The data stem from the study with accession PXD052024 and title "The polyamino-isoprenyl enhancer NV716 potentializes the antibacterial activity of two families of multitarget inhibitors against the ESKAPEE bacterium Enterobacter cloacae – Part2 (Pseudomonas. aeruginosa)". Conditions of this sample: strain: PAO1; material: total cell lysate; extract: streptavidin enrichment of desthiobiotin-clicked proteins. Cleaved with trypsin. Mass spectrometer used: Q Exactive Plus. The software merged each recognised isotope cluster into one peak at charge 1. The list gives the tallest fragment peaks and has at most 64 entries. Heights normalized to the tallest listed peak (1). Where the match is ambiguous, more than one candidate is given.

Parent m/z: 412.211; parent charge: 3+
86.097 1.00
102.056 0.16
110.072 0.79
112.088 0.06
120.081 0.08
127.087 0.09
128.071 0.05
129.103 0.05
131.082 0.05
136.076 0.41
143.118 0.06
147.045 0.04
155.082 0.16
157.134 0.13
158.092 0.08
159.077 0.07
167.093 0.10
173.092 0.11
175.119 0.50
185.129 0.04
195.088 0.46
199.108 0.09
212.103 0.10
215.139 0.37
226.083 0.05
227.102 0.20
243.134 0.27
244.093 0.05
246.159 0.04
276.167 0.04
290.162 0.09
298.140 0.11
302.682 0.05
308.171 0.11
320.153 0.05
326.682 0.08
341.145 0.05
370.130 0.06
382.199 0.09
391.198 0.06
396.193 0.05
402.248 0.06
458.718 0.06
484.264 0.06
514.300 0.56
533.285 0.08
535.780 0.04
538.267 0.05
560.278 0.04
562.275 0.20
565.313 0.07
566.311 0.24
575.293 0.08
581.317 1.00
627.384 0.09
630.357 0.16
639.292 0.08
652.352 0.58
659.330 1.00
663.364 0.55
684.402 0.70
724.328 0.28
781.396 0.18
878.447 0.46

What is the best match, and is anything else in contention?
1. LENPEAPAHTR: 99%

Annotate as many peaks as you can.
175.119 y1; 276.167 y2; 484.264 y4; 581.317 y5; 652.352 y6; 326.682 y6^2; 781.396 y7; 391.198 y7^2; 878.447 y8; 243.134 b2; 158.092 y1-NH3; 382.199 y7-H2O^2; 215.139 a2; 199.108 internal-PE-CO; 212.103 internal-NP; 226.083 internal-EN-H2O; 227.102 internal-PE; 244.093 internal-EN; 298.140 internal-PEA; 341.145 internal-ENP; 86.097 imm. L/I; 102.056 imm. E; 110.072 imm. H; 112.088 imm. R-NH3

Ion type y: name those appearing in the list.
y1, y2, y4, y5, y6, y7 and y8.

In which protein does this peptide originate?
Aldehyde dehydrogenase (CAZ10_33785, A0A241XGG8), residues 520 to 530 (other genes whose proteins hold it: 6).